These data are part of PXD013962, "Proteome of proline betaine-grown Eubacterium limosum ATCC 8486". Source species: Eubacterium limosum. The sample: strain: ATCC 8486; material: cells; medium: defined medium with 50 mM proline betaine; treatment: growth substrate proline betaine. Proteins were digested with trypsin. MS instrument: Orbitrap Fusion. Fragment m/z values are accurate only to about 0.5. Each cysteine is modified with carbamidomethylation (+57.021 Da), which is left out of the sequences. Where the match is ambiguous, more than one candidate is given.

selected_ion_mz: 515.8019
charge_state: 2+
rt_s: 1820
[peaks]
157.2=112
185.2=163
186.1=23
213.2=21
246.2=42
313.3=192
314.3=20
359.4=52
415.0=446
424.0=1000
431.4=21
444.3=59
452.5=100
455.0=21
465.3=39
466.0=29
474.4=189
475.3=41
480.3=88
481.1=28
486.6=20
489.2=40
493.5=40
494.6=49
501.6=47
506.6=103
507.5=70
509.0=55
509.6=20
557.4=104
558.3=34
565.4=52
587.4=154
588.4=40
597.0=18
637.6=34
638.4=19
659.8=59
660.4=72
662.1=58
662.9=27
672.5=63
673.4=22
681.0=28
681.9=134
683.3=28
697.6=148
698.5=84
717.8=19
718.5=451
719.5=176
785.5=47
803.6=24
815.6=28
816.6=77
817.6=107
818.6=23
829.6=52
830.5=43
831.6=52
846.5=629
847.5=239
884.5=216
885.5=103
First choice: AIQMLDLVK [99%]
Theoretical neutral mass: 1029.5893 Da
Bonds covered: 8 of 8
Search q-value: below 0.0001
Residues whose order the peaks leave open: none
Ion assignments: 246.2 = y2 | 359.4 = y3 | 474.4 = y4 | 587.4 = y5 | 718.5 = y6 | 846.5 = y7 | 424.0 = y7++ | 480.3 = y8++ | 185.2 = b2 | 313.3 = b3 | 444.3 = b4 | 557.4 = b5 | 672.5 = b6 | 785.5 = b7 | 884.5 = b8 | 829.6 = y7-NH3 | 415.0 = y7-H2O++ | 157.2 = a2 | 506.6 = parent-H2O++ | 475.3 = y4 isotope | 558.3 = b5 isotope | 588.4 = y5 isotope | 673.4 = b6 isotope | 719.5 = y6 isotope | 847.5 = y7 isotope | 885.5 = b8 isotope